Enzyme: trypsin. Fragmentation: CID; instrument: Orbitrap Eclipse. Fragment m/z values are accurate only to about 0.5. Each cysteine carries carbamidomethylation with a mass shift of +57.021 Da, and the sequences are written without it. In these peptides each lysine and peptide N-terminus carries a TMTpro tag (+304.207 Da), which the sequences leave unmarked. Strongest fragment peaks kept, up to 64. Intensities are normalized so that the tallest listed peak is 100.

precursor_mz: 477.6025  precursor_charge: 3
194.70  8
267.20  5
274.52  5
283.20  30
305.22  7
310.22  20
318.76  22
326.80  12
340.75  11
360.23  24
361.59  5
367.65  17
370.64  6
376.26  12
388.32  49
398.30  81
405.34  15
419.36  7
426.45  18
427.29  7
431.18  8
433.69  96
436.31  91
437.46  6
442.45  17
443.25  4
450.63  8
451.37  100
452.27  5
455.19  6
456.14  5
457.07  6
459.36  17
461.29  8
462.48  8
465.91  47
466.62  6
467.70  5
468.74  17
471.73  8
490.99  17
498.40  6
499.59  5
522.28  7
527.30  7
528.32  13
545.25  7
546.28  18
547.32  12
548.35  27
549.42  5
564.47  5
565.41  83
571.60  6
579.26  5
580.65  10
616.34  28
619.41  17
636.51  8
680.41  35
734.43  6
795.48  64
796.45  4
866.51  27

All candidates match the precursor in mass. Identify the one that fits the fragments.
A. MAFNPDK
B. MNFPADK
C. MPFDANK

C, sequence MPFDANK.

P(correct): 0.98
Annotation: 451.37 -> y1; 565.41 -> y2; 283.20 -> y2++; 636.51 -> y3; 318.76 -> y3++; 376.26 -> y4++; 498.40 -> y6++; 436.31 -> b1; 680.41 -> b3; 340.75 -> b3++; 795.48 -> b4; 398.30 -> b4++; 866.51 -> b5; 433.69 -> b5++; 490.99 -> b6++; 548.35 -> y2-NH3; 619.41 -> y3-NH3; 734.43 -> y4-NH3; 471.73 -> precursor-H2O+++; 437.46 -> b1 M+1; 452.27 -> y1 M+1; 549.42 -> y2-NH3 M+1; 796.45 -> b4 M+1